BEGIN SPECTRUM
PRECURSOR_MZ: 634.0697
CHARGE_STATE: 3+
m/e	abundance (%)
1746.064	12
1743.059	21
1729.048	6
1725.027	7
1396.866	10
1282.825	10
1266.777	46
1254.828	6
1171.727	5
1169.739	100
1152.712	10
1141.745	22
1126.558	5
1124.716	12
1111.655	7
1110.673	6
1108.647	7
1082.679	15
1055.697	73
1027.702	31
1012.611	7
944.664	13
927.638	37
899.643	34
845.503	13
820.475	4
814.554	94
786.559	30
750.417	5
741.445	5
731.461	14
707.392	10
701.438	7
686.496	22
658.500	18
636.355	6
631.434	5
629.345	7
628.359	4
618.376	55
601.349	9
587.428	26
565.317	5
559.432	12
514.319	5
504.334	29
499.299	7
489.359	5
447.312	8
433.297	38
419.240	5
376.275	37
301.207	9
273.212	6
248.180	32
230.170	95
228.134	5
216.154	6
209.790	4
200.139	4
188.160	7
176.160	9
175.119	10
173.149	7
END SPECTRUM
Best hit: [+229.1629]-K[+229.1629]VQLQNINAGK[+229.1629]
Confidence in the match: 99%
Mods: a TMT 6/10/11-plex tag on the N-terminus, a TMT 6/10/11-plex tag on K1 and a TMT 6/10/11-plex tag on K11
Molecular formula: C76[13C]12H153N20[15N]3O22
Theoretical neutral mass: 1899.1874 Da
Share of listed intensity explained: 71%
Backbone bonds with an ion: 10 of 10
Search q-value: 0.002
Observed mass: 1899.187 Da
Residues the ladder does not order: none
Peak identities: b6 1169.739, intact tag 230.170, b3 814.554, b5 1055.697, y4 618.376, y2 433.297, y1 376.275, b4 927.638, a4 899.643, a5 1027.702, a3 786.559, y3 504.334, b1 587.428, a6 1141.745, b2 686.496, a2 658.500, y5 731.461, y6 845.503, a1 559.432, b7 1282.825, b6-NH3 1152.712, b8 1396.866, y4-NH3 601.349, a7 1254.828, internal VQ 228.134, internal VQ-CO 200.139

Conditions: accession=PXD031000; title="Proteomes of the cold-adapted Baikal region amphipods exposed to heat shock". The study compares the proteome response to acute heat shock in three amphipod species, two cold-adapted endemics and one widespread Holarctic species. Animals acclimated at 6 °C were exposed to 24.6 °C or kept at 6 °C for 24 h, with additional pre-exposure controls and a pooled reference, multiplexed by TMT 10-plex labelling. Digestion was done with trypsin. The peptides were measured on Q Exactive. Note that fragments of known charge are reported as if singly charged.